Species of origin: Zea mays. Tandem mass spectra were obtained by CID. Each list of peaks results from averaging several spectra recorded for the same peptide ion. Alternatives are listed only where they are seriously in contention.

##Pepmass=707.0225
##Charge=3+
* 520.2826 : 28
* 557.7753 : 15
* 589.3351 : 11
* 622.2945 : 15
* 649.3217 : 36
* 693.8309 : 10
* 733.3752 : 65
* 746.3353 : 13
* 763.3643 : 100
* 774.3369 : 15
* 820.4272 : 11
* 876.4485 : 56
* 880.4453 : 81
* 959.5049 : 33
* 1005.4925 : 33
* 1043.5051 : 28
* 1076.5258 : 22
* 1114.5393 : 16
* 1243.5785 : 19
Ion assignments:
mz,ion
520.28,y4
649.32,y5
763.36,y6
876.45,y7
1005.49,y8
1076.53,y9
693.83,y11++
733.38,b7
880.45,b8
1043.51,b9
1114.54,b10
557.78,b10++
1243.58,b11
622.29,b11++
746.34,y6-NH3
Hits:
* KFVSDGVFYAELNEMLTR - fairly confident
PTMs: none | Molecular formula: C96H147N23O29S | Order not shown by the fragments: K1-V7, M15-R18